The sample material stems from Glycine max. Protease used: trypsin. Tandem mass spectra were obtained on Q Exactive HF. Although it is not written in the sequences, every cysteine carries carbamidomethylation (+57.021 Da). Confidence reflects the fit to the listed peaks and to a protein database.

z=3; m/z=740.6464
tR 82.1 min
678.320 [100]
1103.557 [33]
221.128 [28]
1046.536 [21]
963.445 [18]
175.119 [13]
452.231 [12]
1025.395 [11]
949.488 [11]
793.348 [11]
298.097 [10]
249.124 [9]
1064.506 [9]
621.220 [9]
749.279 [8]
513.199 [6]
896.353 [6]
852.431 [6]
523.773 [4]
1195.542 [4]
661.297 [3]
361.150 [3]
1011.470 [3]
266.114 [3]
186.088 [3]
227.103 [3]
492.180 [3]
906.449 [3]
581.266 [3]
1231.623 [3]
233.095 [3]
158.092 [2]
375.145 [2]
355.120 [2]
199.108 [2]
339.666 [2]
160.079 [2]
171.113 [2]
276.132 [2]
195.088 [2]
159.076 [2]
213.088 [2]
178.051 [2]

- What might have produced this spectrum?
  CHGHEQFEMTGLDPEYNR, 0.99

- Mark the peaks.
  [(158.092, "y1-NH3"), (159.076, "int TG"), (171.113, "int GL"), (175.119, "y1"), (195.088, "int HG"), (199.108, "int PE-CO"), (213.088, "int DP"), (227.103, "int PE"), (233.095, "int MT"), (298.097, "b2"), (339.666, "y5(2+)"), (355.120, "b3"), (375.145, "b6(2+)"), (452.231, "y3"), (492.180, "b4"), (513.199, "b8(2+)"), (581.266, "y4"), (621.220, "b5"), (661.297, "y5-NH3"), (678.320, "y5"), (749.279, "b6"), (793.348, "y6"), (896.353, "b7"), (906.449, "y7"), (963.445, "y8"), (1025.395, "b8"), (1064.506, "y9"), (1195.542, "y10")]

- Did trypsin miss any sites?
  No.